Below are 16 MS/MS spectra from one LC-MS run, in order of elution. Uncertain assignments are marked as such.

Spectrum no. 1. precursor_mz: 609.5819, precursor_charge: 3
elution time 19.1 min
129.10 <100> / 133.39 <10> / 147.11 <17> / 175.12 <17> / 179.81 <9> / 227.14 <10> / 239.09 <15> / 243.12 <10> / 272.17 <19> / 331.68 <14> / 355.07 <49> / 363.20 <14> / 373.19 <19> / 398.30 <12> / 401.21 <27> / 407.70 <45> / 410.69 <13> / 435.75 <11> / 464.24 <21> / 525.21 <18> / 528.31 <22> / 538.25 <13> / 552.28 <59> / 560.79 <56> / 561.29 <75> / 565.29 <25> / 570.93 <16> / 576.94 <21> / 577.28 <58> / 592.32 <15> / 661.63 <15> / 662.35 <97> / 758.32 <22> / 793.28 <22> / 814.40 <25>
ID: KRDSDAGSS(+79.97)T(+79.97)PTTSTR, probability 25%; KRDS(+79.97)DAGSST(+79.97)PTTSTR, probability 25%; KRDSDAGS(+79.97)ST(+79.97)PTTSTR, probability 20%; KRDS(+79.97)DAGS(+79.97)STPTTSTR, probability 5%; something unlisted, probability 25%
Too few site-determining ions to place the modification firmly.
Ions assigned (first sequence): 175.12 is y1; 363.20 is y3; 464.24 is y4; 565.29 is y5; 662.35 is y6; 331.68 is y6(2+); 373.19 is y7-98(2+)

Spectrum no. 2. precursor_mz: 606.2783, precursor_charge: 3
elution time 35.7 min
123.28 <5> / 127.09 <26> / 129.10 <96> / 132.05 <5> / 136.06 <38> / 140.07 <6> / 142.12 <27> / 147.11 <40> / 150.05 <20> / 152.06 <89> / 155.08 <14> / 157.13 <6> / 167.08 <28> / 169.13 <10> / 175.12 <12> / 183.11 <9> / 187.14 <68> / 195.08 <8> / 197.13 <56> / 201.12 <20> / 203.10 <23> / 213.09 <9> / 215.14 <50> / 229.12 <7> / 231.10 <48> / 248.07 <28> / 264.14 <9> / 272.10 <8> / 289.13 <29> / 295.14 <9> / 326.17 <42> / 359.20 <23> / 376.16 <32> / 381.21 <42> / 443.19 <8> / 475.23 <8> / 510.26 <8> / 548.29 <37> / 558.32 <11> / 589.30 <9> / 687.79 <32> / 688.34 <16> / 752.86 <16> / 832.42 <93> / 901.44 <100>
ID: ITEVSC(+57.02)KS(+79.97)PQPESFK, probability 98%
PTMs: carbamidomethylation on C6 and phosphorylation on S8
Elemental formula: C75H122N19O29PS
From protein: Proliferation marker protein Ki-67 (MKI67, P46013)
Position in protein: 2459-2473
Ions assigned: 147.11 is y1; 381.21 is y3; 510.26 is y4; 832.42 is y7; 687.79 is y11(2+); 215.14 is b2; 129.10 is y1-18; 589.30 is y5-18; 901.44 is y8-98; 688.34 is y12-98(2+); 752.86 is y13-98(2+); 197.13 is b2-18; 326.17 is b3-18; 187.14 is a2; 201.12 is internal EV-28; 203.10 is internal TE-28; 213.09 is internal TE-18; 229.12 is internal EV; 231.10 is internal TE; 248.07 is internal SC(+57.02); 289.13 is internal C(+57.02)K; 376.16 is internal SC(+57.02)K; 475.23 is internal VSC(+57.02)K

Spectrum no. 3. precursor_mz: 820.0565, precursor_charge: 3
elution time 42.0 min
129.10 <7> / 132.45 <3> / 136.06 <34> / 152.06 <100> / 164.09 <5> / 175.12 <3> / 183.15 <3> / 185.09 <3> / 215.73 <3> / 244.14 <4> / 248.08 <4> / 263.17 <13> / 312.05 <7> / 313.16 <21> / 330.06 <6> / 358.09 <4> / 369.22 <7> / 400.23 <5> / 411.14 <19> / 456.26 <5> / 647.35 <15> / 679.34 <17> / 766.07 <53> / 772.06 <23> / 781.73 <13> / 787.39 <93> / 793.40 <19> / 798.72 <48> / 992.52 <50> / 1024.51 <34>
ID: SRS(+79.97)PGPPQVDGTPTM(+15.99)SLERPPR, probability 90%
PTMs: phosphorylation on S3 and oxidation on M15
Elemental formula: C99H165N32O37PS
From protein: Phosphoinositide 3-kinase adapter protein 1 (PIK3AP1, Q6ZUJ8)
Position in protein: 757-778
Ions assigned: 175.12 is y1; 369.22 is y3; 263.17 is y4(2+); 679.34 is y12(2+); 1024.51 is y19(2+); 244.14 is b2; 411.14 is b3; 647.35 is y12-64(2+); 992.52 is y19-64(2+); 313.16 is b3-98; 787.39 is parent-98(3+); 798.72 is parent-64(3+)

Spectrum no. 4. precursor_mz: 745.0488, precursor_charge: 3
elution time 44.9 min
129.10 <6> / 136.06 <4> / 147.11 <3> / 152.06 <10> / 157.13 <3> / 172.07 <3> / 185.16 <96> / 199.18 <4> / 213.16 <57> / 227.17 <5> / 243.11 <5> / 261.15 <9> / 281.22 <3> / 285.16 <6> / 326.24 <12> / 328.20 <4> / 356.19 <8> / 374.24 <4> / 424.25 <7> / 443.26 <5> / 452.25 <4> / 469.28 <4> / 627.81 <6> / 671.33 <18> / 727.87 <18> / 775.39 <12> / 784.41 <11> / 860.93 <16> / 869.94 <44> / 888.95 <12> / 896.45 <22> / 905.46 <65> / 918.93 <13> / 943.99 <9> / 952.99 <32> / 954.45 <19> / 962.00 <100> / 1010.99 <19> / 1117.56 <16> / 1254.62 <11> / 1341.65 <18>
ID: VILAGNLLSHSTQSRDS(+79.97)INK, probability 60%; VILAGNLLSHSTQS(+79.97)RDSINK, probability 15%; VILAGNLLSHS(+79.97)TQSRDSINK, probability 10%; VILAGNLLSHST(+79.97)QSRDSINK, probability 10%
Too few site-determining ions to place the modification firmly.
From protein: DNA polymerase delta subunit 2 (POLD2, P49005)
Position in protein: 241-260
Ions assigned (first sequence): 147.11 is y1; 261.15 is y2; 374.24 is y3; 918.93 is y16(2+); 954.45 is y17(2+); 1010.99 is y18(2+); 213.16 is b2; 326.24 is b3; 129.10 is y1-18; 443.26 is y4-98; 1117.56 is y10-98; 1254.62 is y11-98; 627.81 is y11-98(2+); 1341.65 is y12-98; 671.33 is y12-98(2+); 727.87 is y13-98(2+); 784.41 is y14-98(2+); 869.94 is y16-98(2+); 905.46 is y17-98(2+); 962.00 is y18-98(2+); 185.16 is a2; 172.07 is internal GN; 199.18 is internal IL-28; 227.17 is internal IL; 243.11 is internal AGN; 285.16 is internal GNL; 356.19 is internal LAGN

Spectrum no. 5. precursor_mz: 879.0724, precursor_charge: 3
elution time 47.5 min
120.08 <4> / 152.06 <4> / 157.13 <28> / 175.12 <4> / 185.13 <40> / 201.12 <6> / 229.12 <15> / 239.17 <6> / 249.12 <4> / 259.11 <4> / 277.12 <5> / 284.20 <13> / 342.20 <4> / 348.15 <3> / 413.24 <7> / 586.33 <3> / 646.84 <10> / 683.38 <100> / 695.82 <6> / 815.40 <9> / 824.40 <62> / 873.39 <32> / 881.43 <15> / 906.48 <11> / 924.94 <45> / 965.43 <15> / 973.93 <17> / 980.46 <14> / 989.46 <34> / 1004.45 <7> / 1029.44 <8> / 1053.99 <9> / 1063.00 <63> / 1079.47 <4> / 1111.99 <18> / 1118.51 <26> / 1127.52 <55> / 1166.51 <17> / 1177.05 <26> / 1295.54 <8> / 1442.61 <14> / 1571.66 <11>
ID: ALVEFESNPEETREPGS(+79.97)PPSVQR, probability 99%
PTMs: phosphorylation on S17
Elemental formula: C109H172N31O43P
From protein: Coiled-coil domain-containing protein 86 (CCDC86, Q9H6F5)
Position in protein: 31-53
Ions assigned: 175.12 is y1; 586.33 is y5; 683.38 is y6; 342.20 is y6(2+); 1004.45 is y9; 695.82 is y12(2+); 873.39 is y15(2+); 973.93 is y17(2+); 1111.99 is y19(2+); 185.13 is b2; 284.20 is b3; 413.24 is b4; 906.48 is y9-98; 646.84 is y12-98(2+); 824.40 is y15-98(2+); 881.43 is y16-98(2+); 924.94 is y17-98(2+); 989.46 is y18-98(2+); 1029.44 is y18-18(2+); 1063.00 is y19-98(2+); 1127.52 is y20-98(2+); 1177.05 is y21-98(2+); 157.13 is a2; 201.12 is internal VE-28; 229.12 is internal VE; 249.12 is internal EF-28; 259.11 is internal EF-18; 277.12 is internal EF; 120.08 is imm. F

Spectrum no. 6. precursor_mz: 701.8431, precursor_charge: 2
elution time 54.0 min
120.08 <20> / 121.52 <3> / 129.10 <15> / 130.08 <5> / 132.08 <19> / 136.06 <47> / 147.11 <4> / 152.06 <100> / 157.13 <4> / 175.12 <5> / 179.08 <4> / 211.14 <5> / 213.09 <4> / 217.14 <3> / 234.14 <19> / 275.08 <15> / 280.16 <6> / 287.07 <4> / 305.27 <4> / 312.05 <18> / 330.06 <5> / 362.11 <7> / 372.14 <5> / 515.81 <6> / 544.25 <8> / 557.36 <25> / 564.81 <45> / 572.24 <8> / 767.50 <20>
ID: NC(+57.02)PPS(+79.97)PLPLISK, probability 99%
PTMs: carbamidomethylation on C2 and phosphorylation on S5
Elemental formula: C59H100N15O20PS
From protein: MAP7 domain-containing protein 3 (MAP7D3, Q8IWC1)
Position in protein: 520-531
Ions assigned: 147.11 is y1; 234.14 is y2; 557.36 is y5; 767.50 is y7; 564.81 is y10(2+); 275.08 is b2; 129.10 is y1-18; 130.08 is y1-17; 515.81 is y10-98(2+); 362.11 is internal PPS(+79.97); 572.24 is internal PPS(+79.97)PL

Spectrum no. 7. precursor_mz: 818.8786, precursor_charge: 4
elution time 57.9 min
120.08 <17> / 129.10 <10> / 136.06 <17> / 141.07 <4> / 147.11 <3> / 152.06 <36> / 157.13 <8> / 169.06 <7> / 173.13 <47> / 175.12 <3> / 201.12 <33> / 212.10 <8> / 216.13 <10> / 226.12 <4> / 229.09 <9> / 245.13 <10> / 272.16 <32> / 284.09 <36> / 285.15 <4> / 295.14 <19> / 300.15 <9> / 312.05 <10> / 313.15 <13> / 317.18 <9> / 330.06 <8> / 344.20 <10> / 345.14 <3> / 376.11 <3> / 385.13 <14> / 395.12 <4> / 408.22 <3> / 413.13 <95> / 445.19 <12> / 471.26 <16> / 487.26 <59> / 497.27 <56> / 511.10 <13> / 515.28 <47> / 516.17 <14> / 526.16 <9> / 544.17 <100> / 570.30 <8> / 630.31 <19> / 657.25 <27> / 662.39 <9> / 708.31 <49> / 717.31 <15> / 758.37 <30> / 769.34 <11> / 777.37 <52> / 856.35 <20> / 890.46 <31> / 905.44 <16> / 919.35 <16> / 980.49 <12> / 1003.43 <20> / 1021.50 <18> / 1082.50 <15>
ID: TVAISDAAQLPHDYC(+57.02)TTPGGTLFSTT(+79.97)PGGTR, probability 75%; TVAISDAAQLPHDYC(+57.02)TTPGGTLFS(+79.97)TTPGGTR, probability 10%; something unlisted, probability 15%
Too few site-determining ions to place the modification firmly.
From protein: Eukaryotic translation initiation factor 4E-binding protein 2 (EIF4EBP2, Q13542)
Position in protein: 21-51
Ions assigned (first sequence): 175.12 is y1; 487.26 is y5; 856.35 is y8; 1003.43 is y9; 201.12 is b2; 272.16 is b3; 570.30 is y6-98; 758.37 is y8-98; 905.44 is y9-98; 173.13 is a2; 212.10 is internal PGG; 300.15 is internal TTP; 313.15 is internal TPGG; 345.14 is internal SDAA; 120.08 is imm. F

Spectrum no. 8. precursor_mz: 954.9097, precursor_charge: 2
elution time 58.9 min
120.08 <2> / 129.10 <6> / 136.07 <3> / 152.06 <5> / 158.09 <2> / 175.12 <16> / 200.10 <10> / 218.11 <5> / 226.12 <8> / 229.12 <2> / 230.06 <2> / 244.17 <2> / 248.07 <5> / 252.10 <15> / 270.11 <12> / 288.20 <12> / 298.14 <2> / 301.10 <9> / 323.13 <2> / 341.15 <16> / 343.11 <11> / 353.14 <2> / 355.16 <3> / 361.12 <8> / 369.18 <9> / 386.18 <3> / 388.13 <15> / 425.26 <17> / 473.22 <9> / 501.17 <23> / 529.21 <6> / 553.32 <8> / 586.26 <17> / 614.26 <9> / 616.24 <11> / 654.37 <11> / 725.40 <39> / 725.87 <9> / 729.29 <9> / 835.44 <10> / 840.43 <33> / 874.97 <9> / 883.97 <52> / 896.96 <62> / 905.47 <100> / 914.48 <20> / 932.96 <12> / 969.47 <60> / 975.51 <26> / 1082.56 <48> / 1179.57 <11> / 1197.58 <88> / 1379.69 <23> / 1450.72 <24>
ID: (+42.01)-ASC(+57.02)AS(+79.97)IDIEDATQHLR, probability 99%
PTMs: acetylation on the N-terminus, carbamidomethylation on C3 and phosphorylation on S5
Elemental formula: C74H122N23O32PS
From protein: Enhancer of mRNA-decapping protein 4 (EDC4, Q6P2E9)
Position in protein: 2-17
Ions assigned: 175.12 is y1; 288.20 is y2; 425.26 is y3; 553.32 is y4; 654.37 is y5; 725.40 is y6; 840.43 is y7; 969.47 is y8; 1082.56 is y9; 1197.58 is y10; 361.12 is b3; 1179.57 is y10-18; 1379.69 is y12-98; 1450.72 is y13-98; 725.87 is y13-98(2+); 343.11 is b3-18; 501.17 is b5-98; 614.26 is b6-98; 729.29 is b7-98; 229.12 is internal ID; 230.06 is internal SC(+57.02)-18; 248.07 is internal SC(+57.02)

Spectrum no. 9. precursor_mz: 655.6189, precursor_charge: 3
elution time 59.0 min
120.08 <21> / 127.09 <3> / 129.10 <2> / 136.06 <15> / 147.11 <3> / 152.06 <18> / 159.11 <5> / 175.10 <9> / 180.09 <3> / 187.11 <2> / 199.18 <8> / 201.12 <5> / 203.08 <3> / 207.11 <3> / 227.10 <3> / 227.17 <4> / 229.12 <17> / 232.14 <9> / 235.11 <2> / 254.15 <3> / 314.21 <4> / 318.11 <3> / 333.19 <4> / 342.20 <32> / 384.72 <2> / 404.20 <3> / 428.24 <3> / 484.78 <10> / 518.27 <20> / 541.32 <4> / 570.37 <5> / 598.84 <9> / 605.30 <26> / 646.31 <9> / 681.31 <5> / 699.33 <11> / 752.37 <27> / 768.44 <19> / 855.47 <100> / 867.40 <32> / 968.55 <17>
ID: SVSENS(+79.97)LVAMDFSGQTGR, probability 60%; SVS(+79.97)ENSLVAMDFSGQTGR, probability 25%; S(+79.97)VSENSLVAMDFSGQTGR, probability 5%
Too few site-determining ions to place the modification firmly.
From protein: Growth factor receptor-bound protein 10 (GRB10, Q13322)
Position in protein: 426-443
Ions assigned (first sequence): 232.14 is y2; 333.19 is y3; 518.27 is y5; 605.30 is y6; 752.37 is y7; 867.40 is y8; 187.11 is b2; 699.33 is b7-98; 159.11 is a2; 318.11 is internal AMD; 120.08 is imm. F

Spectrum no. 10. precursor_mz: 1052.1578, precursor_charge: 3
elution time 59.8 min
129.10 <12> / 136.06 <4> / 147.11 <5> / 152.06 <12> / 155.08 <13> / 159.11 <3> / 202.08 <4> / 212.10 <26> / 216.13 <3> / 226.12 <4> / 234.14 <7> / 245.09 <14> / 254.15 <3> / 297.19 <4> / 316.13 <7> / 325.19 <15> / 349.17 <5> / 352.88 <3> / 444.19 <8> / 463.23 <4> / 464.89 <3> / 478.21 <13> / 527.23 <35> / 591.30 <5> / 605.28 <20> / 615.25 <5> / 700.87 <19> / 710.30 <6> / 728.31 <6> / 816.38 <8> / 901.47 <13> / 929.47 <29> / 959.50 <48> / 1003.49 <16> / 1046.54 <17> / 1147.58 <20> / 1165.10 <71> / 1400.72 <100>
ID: NSPM(+15.99)AQT(+79.97)PPC(+57.02)HLPNIPGVTSPGTLIEDSK, probability 65%; NS(+79.97)PM(+15.99)AQTPPC(+57.02)HLPNIPGVTSPGTLIEDSK, probability 25%
Too few site-determining ions to place the modification firmly.
From protein: Eukaryotic translation initiation factor 4E-binding protein 2 (EIF4EBP2, Q13542)
Position in protein: 64-92
Ions assigned (first sequence): 147.11 is y1; 234.14 is y2; 349.17 is y3; 478.21 is y4; 591.30 is y5; 959.50 is y9; 1046.54 is y10; 1147.58 is y11; 1400.72 is y14; 700.87 is y14(2+); 1165.10 is y22(2+); 202.08 is b2; 129.10 is y1-18; 216.13 is y2-18; 728.31 is b7-98; 155.08 is internal PG; 212.10 is internal PN; 245.09 is internal PM(+15.99); 254.15 is internal PGV; 316.13 is internal PM(+15.99)A; 325.19 is internal LPN; 444.19 is internal PM(+15.99)AQ; 605.28 is internal PPC(+57.02)HL

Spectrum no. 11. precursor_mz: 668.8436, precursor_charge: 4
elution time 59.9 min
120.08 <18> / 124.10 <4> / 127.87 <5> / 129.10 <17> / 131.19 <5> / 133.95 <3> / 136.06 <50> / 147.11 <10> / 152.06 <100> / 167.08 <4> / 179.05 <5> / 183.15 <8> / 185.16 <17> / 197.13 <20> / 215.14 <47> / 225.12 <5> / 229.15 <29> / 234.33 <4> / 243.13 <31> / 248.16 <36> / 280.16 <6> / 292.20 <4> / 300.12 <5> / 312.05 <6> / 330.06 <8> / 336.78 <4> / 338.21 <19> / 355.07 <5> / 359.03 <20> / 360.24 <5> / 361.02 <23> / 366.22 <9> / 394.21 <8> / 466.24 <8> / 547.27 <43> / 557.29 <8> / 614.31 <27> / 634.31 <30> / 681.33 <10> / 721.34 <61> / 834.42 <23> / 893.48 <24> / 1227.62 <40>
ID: ELLVSQHTVQLVGGLS(+79.97)PLSSPSDTK, probability 90%
PTMs: phosphorylation on S16
Elemental formula: C113H191N30O42P
From protein: Apoptotic chromatin condensation inducer in the nucleus (ACIN1, Q9UKV3)
Position in protein: 463-487
Ions assigned: 147.11 is y1; 248.16 is y2; 547.27 is y5; 634.31 is y6; 721.34 is y7; 834.42 is y8; 466.24 is y9(2+); 243.13 is b2; 129.10 is y1-18; 557.29 is y11-98(2+); 1227.62 is y13-98; 614.31 is y13-98(2+); 225.12 is b2-18; 338.21 is b3-18; 215.14 is a2; 300.12 is internal PSD

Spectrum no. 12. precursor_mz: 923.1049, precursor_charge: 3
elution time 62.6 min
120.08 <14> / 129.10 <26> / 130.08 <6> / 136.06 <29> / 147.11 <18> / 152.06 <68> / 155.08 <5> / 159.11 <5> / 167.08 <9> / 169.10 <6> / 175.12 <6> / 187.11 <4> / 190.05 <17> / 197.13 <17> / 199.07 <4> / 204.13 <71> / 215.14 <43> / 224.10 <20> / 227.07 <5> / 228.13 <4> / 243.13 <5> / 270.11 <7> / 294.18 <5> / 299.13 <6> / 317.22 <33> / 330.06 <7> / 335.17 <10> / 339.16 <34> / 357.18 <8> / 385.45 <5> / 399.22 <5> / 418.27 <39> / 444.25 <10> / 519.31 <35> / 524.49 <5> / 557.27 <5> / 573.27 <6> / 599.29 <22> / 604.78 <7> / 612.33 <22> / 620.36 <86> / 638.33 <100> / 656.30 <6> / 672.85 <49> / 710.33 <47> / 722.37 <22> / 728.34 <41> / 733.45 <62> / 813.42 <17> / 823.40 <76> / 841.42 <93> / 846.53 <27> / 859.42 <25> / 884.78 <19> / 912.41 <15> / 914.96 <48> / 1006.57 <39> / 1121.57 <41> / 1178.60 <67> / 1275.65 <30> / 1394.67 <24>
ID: ELNFSHLPSNSVS(+79.97)PGDC(+57.02)LLTTTLGK, probability 75%; ELNFSHLPSNS(+79.97)VSPGDC(+57.02)LLTTTLGK, probability 15%; ELNFSHLPS(+79.97)NSVSPGDC(+57.02)LLTTTLGK, probability 5%
Too few site-determining ions to place the modification firmly.
From protein: RecQ-like DNA helicase BLM (BLM, P54132)
Position in protein: 452-476
Ions assigned (first sequence): 147.11 is y1; 204.13 is y2; 317.22 is y3; 159.11 is y3(2+); 418.27 is y4; 519.31 is y5; 620.36 is y6; 733.45 is y7; 846.53 is y8; 1006.57 is y9; 1121.57 is y10; 1178.60 is y11; 1275.65 is y12; 638.33 is y12(2+); 243.13 is b2; 357.18 is b3; 728.34 is b6; 841.42 is b7; 129.10 is y1-18; 130.08 is y1-17; 187.11 is y2-17; 672.85 is y13-98(2+); 722.37 is y14-98(2+); 914.96 is y18-98(2+); 339.16 is b3-18; 573.27 is b5-18; 710.33 is b6-18; 823.40 is b7-18; 604.78 is b11-18(2+); 1394.67 is b13-98; 912.41 is b17-98(2+); 215.14 is a2; 813.42 is a7; 155.08 is internal PG; 228.13 is internal LN; 270.11 is internal PGD; 299.13 is internal PSN; 656.30 is internal PGDC(+57.02)LL; 120.08 is imm. F

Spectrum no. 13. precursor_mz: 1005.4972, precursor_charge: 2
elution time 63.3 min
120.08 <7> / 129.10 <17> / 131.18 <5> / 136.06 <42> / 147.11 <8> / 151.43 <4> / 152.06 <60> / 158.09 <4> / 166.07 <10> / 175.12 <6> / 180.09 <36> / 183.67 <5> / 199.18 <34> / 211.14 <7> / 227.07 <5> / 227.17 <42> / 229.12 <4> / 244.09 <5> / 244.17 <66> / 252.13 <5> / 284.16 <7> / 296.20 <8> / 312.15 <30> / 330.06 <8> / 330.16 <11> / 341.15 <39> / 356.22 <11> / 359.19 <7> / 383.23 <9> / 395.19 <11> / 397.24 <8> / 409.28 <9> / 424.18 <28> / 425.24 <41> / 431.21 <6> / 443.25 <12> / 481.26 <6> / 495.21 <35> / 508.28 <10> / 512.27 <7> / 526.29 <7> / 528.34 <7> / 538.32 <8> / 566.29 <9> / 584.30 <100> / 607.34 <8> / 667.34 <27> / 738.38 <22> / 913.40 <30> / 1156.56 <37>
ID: ILESITVSSLMAT(+79.97)PQDPK, probability 98%
PTMs: phosphorylation on T13
Elemental formula: C84H145N20O32PS
From protein: Inner centromere protein (INCENP, Q9NQS7)
Position in protein: 227-244
Ions assigned: 147.11 is y1; 244.17 is y2; 359.19 is y3; 584.30 is y5; 227.17 is b2; 356.22 is b3; 443.25 is b4; 129.10 is y1-18; 566.29 is y5-18; 667.34 is y6-98; 738.38 is y7-98; 1156.56 is y11-98; 425.24 is b4-18; 538.32 is b5-18; 199.18 is a2; 244.09 is internal QD; 312.15 is internal LES-18; 330.16 is internal LES; 431.21 is internal ESIT

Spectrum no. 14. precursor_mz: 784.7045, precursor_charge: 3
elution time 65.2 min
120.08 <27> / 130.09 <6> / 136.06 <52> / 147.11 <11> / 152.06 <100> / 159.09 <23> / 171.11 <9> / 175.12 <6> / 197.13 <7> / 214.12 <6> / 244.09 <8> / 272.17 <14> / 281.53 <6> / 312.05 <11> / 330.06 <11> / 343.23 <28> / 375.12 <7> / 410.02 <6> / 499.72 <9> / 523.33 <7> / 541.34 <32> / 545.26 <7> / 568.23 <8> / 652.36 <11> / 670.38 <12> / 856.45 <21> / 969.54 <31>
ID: SSS(+79.97)PSASLTENELLWEPTPVK, probability 45%; S(+79.97)SSPSASLTENELLWEPTPVK, probability 10%; SS(+79.97)SPSASLTENELLWEPTPVK, probability 10%; SSSPSAS(+79.97)LTENELLWEPTPVK, probability 10%; something unlisted, probability 25%
Too few site-determining ions to place the modification firmly.
Ions assigned (first sequence): 147.11 is y1; 343.23 is y3; 541.34 is y5; 670.38 is y6; 856.45 is y7; 969.54 is y8; 130.09 is y1-17; 523.33 is y5-18; 652.36 is y6-18; 244.09 is b3-98; 197.13 is internal PV; 159.09 is imm. W

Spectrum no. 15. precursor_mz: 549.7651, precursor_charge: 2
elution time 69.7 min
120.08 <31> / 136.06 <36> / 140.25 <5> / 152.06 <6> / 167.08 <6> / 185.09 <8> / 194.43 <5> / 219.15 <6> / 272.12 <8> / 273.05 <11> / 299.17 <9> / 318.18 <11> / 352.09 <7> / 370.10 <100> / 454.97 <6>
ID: GLFVQALPSS(+79.97), probability 60%; GLFVQALPS(+79.97)S, probability 30%
Too few site-determining ions to place the modification firmly.
From protein: MHC class II regulatory factor RFX1 (RFX1, P22670)
Position in protein: 970-979
Ions assigned (first sequence): 273.05 is y2; 370.10 is y3; 318.18 is b3; 272.12 is y3-98; 352.09 is y3-18; 167.08 is internal PS-18; 185.09 is internal PS; 299.17 is internal VQA; 120.08 is imm. F

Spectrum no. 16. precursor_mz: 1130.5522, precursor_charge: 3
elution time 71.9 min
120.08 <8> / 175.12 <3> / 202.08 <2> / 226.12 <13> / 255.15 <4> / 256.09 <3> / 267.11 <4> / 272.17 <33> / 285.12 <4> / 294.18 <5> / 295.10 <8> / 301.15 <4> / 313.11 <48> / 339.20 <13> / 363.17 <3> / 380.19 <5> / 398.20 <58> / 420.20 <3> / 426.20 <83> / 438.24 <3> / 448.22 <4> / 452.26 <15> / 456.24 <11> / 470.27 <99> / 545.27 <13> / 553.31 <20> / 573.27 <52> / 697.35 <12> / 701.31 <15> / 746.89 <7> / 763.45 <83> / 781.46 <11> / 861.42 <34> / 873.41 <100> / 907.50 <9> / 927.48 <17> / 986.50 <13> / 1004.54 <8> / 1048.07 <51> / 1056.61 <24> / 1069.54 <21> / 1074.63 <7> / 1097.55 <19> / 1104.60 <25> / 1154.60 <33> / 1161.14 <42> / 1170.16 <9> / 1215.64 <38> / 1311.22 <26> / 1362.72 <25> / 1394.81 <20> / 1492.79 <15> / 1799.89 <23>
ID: (-17.03)-QGSGLFSNVLISGHGPGAHPQLPLT(+79.97)PLT(+79.97)PTPR, probability 85%; something unlisted, probability 15%
PTMs: cyclisation to pyroglutamate on the N-terminus, phosphorylation on T25 and phosphorylation on T28
Elemental formula: C146H231N41O48P2
From protein: Transcriptional-regulating factor 1 (TRERF1, Q96PN7)
Position in protein: 719-750
Ions assigned: 175.12 is y1; 272.17 is y2; 470.27 is y4; 861.42 is y7; 256.09 is b3; 313.11 is b4; 426.20 is b5; 573.27 is b6; 873.41 is b9; 986.50 is b10; 1799.89 is b19; 1069.54 is b22(2+); 255.15 is y2-17; 452.26 is y4-18; 553.31 is y5-98; 763.45 is y7-98; 1154.60 is y10-98; 1492.79 is y13-98; 746.89 is y13-98(2+); 295.10 is b4-18; 285.12 is a4; 398.20 is a5; 545.27 is a6; 202.08 is internal SN; 226.12 is internal PQ; 301.15 is internal SNV; 339.20 is internal PQL; 448.22 is internal FSNV; 120.08 is imm. F

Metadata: The sample originates from Homo sapiens. Recorded for this sample: material: cancer cell line. Enzyme used for proteolysis: trypsin. Recorded on Q Exactive Plus.